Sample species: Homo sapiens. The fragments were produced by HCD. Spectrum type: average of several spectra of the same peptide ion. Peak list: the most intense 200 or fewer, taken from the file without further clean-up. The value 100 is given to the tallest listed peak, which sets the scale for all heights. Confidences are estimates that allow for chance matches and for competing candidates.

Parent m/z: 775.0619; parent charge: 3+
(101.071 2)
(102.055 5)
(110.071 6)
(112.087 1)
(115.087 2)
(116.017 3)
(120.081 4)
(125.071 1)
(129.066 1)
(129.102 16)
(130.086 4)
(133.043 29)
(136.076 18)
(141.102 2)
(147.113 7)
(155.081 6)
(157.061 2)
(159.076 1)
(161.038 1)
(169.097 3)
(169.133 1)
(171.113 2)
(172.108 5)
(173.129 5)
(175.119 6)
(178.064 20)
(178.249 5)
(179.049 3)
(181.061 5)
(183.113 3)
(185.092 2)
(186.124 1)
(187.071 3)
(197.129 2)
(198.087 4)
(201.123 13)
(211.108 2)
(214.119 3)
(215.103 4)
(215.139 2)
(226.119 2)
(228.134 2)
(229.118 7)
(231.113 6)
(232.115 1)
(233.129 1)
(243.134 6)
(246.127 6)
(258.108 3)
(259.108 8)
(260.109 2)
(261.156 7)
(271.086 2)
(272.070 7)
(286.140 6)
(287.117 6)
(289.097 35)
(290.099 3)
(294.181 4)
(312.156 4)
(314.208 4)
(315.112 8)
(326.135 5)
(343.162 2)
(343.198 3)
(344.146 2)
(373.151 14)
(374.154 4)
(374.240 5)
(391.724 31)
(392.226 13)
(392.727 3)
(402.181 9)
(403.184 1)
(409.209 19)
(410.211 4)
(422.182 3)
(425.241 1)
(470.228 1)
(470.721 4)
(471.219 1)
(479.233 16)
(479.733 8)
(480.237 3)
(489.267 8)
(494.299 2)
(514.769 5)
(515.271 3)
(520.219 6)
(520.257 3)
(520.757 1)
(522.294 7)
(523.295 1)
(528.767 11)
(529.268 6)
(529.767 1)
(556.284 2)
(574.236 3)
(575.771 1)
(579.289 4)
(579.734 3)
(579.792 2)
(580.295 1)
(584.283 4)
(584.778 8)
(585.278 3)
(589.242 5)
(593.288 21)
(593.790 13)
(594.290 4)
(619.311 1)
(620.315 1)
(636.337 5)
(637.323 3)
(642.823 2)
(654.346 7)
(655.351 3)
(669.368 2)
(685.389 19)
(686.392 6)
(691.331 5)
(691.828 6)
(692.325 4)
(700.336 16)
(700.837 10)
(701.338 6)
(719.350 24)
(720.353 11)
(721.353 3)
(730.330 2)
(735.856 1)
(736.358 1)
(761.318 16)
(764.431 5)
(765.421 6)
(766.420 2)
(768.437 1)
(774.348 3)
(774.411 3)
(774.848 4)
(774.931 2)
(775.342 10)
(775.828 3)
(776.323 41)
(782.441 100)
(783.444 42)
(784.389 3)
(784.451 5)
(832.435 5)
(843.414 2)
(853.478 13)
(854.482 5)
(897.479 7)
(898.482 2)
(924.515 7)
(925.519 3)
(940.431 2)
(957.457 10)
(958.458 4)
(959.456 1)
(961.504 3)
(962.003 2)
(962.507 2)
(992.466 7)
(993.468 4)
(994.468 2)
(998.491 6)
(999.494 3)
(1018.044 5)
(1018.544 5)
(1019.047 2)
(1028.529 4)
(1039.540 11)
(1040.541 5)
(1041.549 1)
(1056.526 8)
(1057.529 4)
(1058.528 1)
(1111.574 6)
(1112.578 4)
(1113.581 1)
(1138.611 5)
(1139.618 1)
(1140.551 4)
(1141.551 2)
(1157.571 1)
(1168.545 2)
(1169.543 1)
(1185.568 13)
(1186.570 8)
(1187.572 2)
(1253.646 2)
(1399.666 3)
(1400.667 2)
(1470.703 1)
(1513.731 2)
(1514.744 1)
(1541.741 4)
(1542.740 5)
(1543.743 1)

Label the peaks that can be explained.
mz,ion
147.113,y1 +K
261.156,y2 +N
374.240,y3 +L
489.267,y4 +D
685.389,y6 +PV
343.198,y6++
782.441,y7 +P
391.724,y7++
853.478,y8 +A
924.515,y9 +A
1039.540,y10 +D
1138.611,y11 +V
961.504,y18++
1018.044,y19++ +L
289.097,b2 +C(+57.02)Q
402.181,b3 +L
730.330,b6 +GDR
843.414,b7 +L
957.457,b8 +N
479.233,b8++
1056.526,b9 +V
528.767,b9++
1185.568,b10 +E
593.288,b10++
642.823,b11++ +V
1399.666,b12 +D
700.336,b12++
1470.703,b13 +A
735.856,b13++
1541.741,b14 +A
129.102,y1-H2O
130.086,y1-NH3
764.431,y7-H2O
765.421,y7-NH3
271.086,b2-H2O
272.070,b2-NH3
940.431,b8-NH3
470.228,b8-H2O++
470.721,b8-NH3++
1168.545,b10-NH3
584.283,b10-H2O++
584.778,b10-NH3++
691.331,b12-H2O++
691.828,b12-NH3++
133.043,a1
1028.529,a9
1157.571,a10
1513.731,a14
141.102,int AP-CO
159.076,int DA-CO
169.097,int AP
169.133,int PV-CO
171.113,int LG
186.124,int NV-CO
187.071,int DA
197.129,int PV
201.123,int VE-CO
211.108,int VE-H2O
214.119,int NV
215.103,int VD
228.134,int LN
229.118,int VE
258.108,int DAA
286.140,int LGD
294.181,int PPV
312.156,int PVD
326.135,int EVD-H2O
343.162,int NVE
344.146,int EVD
409.209,int PPVD
425.241,int PVDL
522.294,int PPVDL
636.337,int PPVDLN
101.071,immonium Q
102.055,immonium E
112.087,immonium R-NH3
290.099,b2 M+1
392.226,y7++ M+1
392.727,y7++ M+2
403.184,b3 M+1
410.211,int PPVD M+1
471.219,b8-NH3++ M+1
479.733,b8++ M+1
480.237,b8++ M+2
523.295,int PPVDL M+1
529.268,b9++ M+1
529.767,b9++ M+2
585.278,b10-NH3++ M+1
593.790,b10++ M+1
594.290,b10++ M+2
686.392,y6 M+1
692.325,b12-NH3++ M+1
700.837,b12++ M+1
701.338,b12++ M+2
736.358,b13++ M+1
766.420,y7-NH3 M+1
783.444,y7 M+1
784.451,y7 M+2
854.482,y8 M+1
925.519,y9 M+1
958.458,b8 M+1
959.456,b8 M+2
962.003,y18++ M+1
962.507,y18++ M+2
1018.544,y19++ M+1
1019.047,y19++ M+2
1040.541,y10 M+1
1041.549,y10 M+2
1057.529,b9 M+1
1058.528,b9 M+2
1139.618,y11 M+1
1169.543,b10-NH3 M+1
1186.570,b10 M+1
1187.572,b10 M+2
1400.667,b12 M+1
1514.744,a14 M+1
1542.740,b14 M+1
1543.743,b14 M+2

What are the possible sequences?
C(+57.02)QLGDRLNVEVDAAPPVDLNK
Estimated confidence: high, 99%